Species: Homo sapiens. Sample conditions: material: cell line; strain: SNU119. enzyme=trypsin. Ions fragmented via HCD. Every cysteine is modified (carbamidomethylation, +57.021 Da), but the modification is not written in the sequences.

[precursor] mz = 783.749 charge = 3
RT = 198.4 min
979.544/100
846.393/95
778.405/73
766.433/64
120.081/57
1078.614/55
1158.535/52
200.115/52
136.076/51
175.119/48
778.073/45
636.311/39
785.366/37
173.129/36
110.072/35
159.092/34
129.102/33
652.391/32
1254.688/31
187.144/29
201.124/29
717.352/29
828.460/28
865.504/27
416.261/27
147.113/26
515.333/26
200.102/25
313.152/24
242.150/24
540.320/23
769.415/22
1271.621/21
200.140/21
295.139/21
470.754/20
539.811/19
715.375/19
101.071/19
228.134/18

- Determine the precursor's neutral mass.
  Neutral mass = 3 × (m/z − 1.00728) = 2348.225 Da.

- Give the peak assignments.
  101.071 [imm. Q], 110.072 [imm. H], 120.081 [imm. F], 175.119 [y_1], 200.115 [b_1], 200.140 [NI-CO internal], 228.134 [NI internal], 242.150 [IQ internal], 295.139 [PTN-H2O internal], 313.152 [PTN internal], 416.261 [y_3], 515.333 [y_4], 539.811 [y_9^2], 636.311 [b_10^2], 652.391 [y_5], 717.352 [b_5], 766.433 [y_6], 778.073 [precursor-NH3^3], 778.405 [precursor-NH3^3 13C], 846.393 [b_6], 865.504 [y_7], 979.544 [y_8], 1078.614 [y_9], 1158.535 [b_9], 1271.621 [b_10]

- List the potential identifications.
  1. [+43.0058]-RPFCIEPTNIVNVNHVIQR 0.99

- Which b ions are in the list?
  b1, b5, b6, b9 and b10.

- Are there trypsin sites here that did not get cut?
  No.

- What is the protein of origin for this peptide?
  Neutral amino acid transporter 9 (SLC38A9, Q8NBW4), residues 38 to 56.